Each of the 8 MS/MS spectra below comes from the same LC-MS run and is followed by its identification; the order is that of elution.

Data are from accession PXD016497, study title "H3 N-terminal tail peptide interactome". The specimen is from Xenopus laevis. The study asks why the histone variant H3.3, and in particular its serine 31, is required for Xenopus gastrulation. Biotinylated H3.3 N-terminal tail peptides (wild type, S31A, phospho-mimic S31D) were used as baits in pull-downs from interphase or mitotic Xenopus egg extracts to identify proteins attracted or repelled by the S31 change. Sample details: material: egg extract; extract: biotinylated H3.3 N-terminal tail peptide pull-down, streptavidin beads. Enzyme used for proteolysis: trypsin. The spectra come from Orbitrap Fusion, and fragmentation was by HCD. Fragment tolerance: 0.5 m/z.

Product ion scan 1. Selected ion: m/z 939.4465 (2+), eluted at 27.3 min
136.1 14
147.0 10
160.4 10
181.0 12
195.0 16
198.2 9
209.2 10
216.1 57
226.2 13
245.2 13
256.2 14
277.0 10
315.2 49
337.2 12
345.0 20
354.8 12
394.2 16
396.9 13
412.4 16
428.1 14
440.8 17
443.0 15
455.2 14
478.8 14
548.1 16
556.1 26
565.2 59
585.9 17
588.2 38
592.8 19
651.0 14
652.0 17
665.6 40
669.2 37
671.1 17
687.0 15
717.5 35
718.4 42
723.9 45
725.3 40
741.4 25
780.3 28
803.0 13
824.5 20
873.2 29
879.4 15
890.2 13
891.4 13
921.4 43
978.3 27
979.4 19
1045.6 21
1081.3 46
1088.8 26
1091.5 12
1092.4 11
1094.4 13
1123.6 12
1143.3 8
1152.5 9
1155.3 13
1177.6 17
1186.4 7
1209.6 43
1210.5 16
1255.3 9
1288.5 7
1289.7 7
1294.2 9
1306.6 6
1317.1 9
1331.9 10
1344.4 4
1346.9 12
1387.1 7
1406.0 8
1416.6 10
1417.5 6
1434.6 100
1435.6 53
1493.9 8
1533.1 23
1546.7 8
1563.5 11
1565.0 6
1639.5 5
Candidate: SQVEPQGASDVSGAPSAYK
Confidence: 99%
Modified residues: none
Formula: C79H124N22O31
Source protein: YLP motif-containing protein 1 (ylpm1.L, A0A1L8F978)
Protein's organism: Xenopus laevis
Matched peaks: 136.1 -> imm. Y, 147.0 -> y1, 216.1 -> b2, 315.2 -> b3, 548.1 -> y5-NH3, 565.2 -> y5, 652.0 -> b6-NH3, 669.2 -> b6, 717.5 -> y15²⁺, 780.3 -> y8 or b8-NH3, 879.4 -> y9, 1081.3 -> y11, 1152.5 -> y12, 1209.6 -> y13, 1210.5 -> y13 M+1, 1416.6 -> y15-H2O, 1434.6 -> y15, 1435.6 -> y15 M+1, 1546.7 -> y16-NH3, 1563.5 -> y16

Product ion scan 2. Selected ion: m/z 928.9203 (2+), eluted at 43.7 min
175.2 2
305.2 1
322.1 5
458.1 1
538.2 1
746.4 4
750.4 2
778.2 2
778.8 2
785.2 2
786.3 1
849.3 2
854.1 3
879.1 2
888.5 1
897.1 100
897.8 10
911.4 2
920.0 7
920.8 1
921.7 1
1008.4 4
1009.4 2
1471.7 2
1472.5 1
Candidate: SVDRM(+15.99)EDEELVSEFR
Confidence: 90%
Modified residues: oxidation on M5
Formula: C76H121N21O31S
Source protein: acetyl-CoA carboxylase (LOC108715603, A0A1L8HZX3)
Protein's organism: Xenopus laevis
Matched peaks: 322.1 -> y2, 458.1 -> b4, 538.2 -> y4, 750.4 -> y6, 849.3 -> b7, 920.0 -> p-H2O²⁺, 1008.4 -> y8, 1009.4 -> y8 M+1

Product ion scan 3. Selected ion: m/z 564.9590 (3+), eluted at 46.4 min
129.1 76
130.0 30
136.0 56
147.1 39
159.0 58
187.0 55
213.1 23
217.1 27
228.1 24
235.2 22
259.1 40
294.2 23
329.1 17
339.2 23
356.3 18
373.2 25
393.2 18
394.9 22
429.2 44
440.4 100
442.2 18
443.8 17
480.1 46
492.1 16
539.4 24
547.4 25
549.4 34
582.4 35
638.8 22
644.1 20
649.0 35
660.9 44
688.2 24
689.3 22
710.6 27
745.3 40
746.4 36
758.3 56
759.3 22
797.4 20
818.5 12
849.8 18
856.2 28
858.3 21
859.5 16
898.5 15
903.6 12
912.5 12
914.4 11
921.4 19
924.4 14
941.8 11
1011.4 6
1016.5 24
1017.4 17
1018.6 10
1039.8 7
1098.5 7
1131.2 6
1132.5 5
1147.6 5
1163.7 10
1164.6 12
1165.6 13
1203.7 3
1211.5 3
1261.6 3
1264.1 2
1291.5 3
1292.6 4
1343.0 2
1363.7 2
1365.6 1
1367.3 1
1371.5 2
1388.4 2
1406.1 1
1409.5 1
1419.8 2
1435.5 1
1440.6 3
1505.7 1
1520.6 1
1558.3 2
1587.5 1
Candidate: TGEEIFGTIGMKPNAK
Confidence: 99%
Modified residues: none
Formula: C74H121N19O24S
Matched peaks: 129.1 -> y1-H2O, 147.1 -> y1, 159.0 -> b2, 373.2 -> y7²⁺, 429.2 -> y4, 480.1 -> y9²⁺, 582.4 -> y11²⁺, 638.8 -> y12²⁺, 745.3 -> y7, 858.3 -> y8, 1016.5 -> y10, 1017.4 -> y10 M+1, 1163.7 -> y11

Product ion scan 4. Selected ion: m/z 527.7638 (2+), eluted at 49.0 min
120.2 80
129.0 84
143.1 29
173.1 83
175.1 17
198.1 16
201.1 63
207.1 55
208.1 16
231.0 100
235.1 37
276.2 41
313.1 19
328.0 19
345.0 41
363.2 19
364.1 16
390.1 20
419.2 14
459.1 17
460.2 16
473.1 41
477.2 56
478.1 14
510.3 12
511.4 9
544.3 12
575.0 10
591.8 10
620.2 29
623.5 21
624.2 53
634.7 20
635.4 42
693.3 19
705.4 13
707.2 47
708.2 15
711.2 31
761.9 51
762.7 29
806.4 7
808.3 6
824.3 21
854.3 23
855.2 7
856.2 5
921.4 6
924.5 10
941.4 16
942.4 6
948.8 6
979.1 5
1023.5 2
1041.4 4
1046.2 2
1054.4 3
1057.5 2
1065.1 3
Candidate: LSFSFKNPD
Confidence: 99%
Modified residues: none
Formula: C49H71N11O15
Source protein: Arginine and glutamate-rich protein 1 (arglu1, Q4KLS8)
Protein's organism: Xenopus laevis
Matched peaks: 120.2 -> imm. F, 173.1 -> a2, 201.1 -> b2, 231.0 -> y2, 328.0 -> y3-NH3, 345.0 -> y3, 473.1 -> y4, 620.2 -> y5, 693.3 -> b6-NH3, 707.2 -> y6, 708.2 -> y6 M+1, 806.4 -> b7-H2O, 824.3 -> b7, 854.3 -> y7, 855.2 -> y7 M+1, 921.4 -> b8, 941.4 -> y8, 942.4 -> y8 M+1

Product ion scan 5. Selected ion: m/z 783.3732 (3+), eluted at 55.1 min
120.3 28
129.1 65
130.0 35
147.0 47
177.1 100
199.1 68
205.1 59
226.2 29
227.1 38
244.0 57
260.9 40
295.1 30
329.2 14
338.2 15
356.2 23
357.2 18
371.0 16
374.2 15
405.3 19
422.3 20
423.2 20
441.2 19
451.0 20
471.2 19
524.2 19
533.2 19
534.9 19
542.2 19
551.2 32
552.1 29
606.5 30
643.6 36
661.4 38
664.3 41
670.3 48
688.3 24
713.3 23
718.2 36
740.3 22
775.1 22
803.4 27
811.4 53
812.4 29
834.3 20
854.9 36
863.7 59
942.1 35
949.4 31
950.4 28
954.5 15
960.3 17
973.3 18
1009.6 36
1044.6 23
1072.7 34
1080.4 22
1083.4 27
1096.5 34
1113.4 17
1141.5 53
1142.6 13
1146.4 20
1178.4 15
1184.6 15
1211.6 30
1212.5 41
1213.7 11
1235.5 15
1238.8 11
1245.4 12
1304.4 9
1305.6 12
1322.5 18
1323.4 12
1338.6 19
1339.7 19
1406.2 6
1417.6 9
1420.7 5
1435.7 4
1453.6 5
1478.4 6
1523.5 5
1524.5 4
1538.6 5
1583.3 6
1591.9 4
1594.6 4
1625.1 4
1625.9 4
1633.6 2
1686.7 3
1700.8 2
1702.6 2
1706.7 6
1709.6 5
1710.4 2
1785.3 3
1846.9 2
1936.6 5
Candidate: GFSDSEPKGGTTTGSQFLEQFK
Confidence: 99%
Modified residues: none
Formula: C103H154N26O37
Matched peaks: 129.1 -> y1-H2O, 147.0 -> y1, 177.1 -> a2, 205.1 -> b2, 422.3 -> y3, 533.2 -> y4-H2O, 542.2 -> y9²⁺, 551.2 -> y4, 643.6 -> y11²⁺, 664.3 -> y5, 713.3 -> y13-H2O²⁺, 811.4 -> y6, 812.4 -> y6 M+1, 863.7 -> y16²⁺, 1072.7 -> y20²⁺, 1083.4 -> y9, 1146.4 -> y21²⁺ or b12-H2O, 1184.6 -> y10, 1322.5 -> b14, 1323.4 -> b14 M+1

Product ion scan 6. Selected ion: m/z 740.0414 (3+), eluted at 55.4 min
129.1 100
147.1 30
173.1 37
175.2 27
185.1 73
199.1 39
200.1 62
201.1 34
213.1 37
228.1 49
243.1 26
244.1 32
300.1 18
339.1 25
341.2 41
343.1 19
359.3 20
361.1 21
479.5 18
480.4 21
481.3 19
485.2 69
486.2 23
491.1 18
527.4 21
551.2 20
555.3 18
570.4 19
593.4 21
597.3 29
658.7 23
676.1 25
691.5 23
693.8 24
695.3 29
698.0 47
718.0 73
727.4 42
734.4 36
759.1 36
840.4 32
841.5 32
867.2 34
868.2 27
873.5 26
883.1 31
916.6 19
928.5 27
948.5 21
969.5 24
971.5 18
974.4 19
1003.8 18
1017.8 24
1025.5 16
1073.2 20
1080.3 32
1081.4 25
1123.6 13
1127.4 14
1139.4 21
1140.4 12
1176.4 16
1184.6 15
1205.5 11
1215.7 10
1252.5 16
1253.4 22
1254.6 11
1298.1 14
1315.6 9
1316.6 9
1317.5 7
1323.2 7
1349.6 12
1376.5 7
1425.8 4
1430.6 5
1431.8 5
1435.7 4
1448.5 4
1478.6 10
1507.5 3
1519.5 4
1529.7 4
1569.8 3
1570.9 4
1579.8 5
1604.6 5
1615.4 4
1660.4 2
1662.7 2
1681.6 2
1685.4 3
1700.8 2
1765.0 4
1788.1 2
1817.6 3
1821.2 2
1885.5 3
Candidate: LVNQM(+15.99)DADMGGTEILEPLKK
Confidence: 95%
Alternatives: LVNQMDADM(+15.99)GGTEILEPLKK (5%)
Modified residues: oxidation on M5
Formula: C94H160N24O33S2
Source protein: MGC83495 protein (vwa5a.2.L, Q6IND5)
Protein's organism: Xenopus laevis
Matched peaks (top candidate): 129.1 -> y1-H2O, 147.1 -> y1, 185.1 -> a2, 213.1 -> b2, 228.1 -> b4²⁺, 243.1 -> y4²⁺, 359.3 -> b6²⁺, 485.2 -> y4, 486.2 -> y4 M+1, 555.3 -> y10-H2O²⁺, 597.3 -> y5-NH3, 658.7 -> y12²⁺, 727.4 -> y6, 734.4 -> p-H2O³⁺, 840.4 -> y7, 867.2 -> b16²⁺, 873.5 -> y16-H2O²⁺, 969.5 -> y8, 1003.8 -> y18²⁺, 1127.4 -> y10, 1184.6 -> y11, 1315.6 -> y12, 1316.6 -> y12 M+1, 1430.6 -> y13, 1431.8 -> y13 M+1, 1604.6 -> b15

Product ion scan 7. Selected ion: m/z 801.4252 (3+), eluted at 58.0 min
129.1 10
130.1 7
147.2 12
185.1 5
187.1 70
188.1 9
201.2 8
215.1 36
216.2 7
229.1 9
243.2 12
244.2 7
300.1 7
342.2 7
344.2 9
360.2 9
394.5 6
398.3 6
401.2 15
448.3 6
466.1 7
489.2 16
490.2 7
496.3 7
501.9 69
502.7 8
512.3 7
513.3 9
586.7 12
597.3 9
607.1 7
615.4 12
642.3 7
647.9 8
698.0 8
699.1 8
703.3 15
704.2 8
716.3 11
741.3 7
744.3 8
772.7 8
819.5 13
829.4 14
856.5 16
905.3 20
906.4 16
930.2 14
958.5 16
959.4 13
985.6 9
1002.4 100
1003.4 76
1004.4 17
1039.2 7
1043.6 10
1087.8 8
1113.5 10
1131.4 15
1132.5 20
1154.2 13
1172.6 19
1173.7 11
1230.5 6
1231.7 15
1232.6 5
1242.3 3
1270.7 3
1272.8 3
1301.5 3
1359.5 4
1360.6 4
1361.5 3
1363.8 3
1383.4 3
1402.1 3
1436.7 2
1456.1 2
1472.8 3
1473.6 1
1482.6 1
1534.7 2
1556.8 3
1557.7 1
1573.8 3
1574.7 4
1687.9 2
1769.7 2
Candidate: ISDEVGASFPQVVASIFLSPGGPK
Confidence: 90%
Modified residues: none
Formula: C110H172N26O34
Source protein: HAUS augmin-like complex subunit 6 isoform X1 (haus6.S, A0A1L8HNV4)
Protein's organism: Xenopus laevis
Matched peaks: 129.1 -> y1-H2O, 147.2 -> y1, 201.2 -> b2, 501.9 -> y10²⁺, 586.7 -> y12²⁺, 741.3 -> b8-H2O, 744.3 -> b15²⁺, 930.2 -> y19²⁺, 985.6 -> y10-NH3 or b10-H2O, 1002.4 -> y10, 1113.5 -> b11-H2O, 1131.4 -> b11, 1172.6 -> y12, 1173.7 -> y12 M+1, 1230.5 -> b12

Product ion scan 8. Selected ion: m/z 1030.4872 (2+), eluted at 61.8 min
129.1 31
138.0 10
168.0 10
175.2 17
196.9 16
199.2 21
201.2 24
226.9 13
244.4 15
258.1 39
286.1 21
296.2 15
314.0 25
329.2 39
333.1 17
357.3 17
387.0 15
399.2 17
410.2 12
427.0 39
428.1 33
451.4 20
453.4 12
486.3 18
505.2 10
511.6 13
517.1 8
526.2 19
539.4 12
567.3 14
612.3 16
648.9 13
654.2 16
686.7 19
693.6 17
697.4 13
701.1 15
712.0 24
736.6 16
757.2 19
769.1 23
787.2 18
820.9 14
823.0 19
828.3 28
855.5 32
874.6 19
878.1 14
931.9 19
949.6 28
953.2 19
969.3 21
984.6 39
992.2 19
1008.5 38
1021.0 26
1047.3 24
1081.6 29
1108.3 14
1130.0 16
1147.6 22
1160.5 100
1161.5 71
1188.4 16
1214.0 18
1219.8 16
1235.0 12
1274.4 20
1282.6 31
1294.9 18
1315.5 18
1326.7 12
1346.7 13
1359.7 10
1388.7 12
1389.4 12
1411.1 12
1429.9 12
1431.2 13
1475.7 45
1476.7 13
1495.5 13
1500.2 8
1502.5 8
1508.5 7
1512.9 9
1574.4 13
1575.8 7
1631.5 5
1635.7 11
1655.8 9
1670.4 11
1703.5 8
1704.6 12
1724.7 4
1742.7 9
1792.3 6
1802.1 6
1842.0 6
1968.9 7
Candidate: SLGVEVSDLPDTNVEEDNK
Confidence: 99%
Modified residues: none
Formula: C85H138N22O37
Source protein: Endoplasmic reticulum transmembrane protein (bcap31.L, Q6DFT8)
Protein's organism: Xenopus laevis
Matched peaks: 129.1 -> y1-H2O, 201.2 -> b2, 258.1 -> b3, 329.2 -> a4, 357.3 -> b4, 486.3 -> b5, 505.2 -> y4, 567.3 -> b6-H2O, 787.2 -> b8, 1160.5 -> y10, 1161.5 -> y10 M+1, 1388.7 -> y12, 1475.7 -> y13, 1476.7 -> y13 M+1, 1703.5 -> y15, 1842.0 -> y17-H2O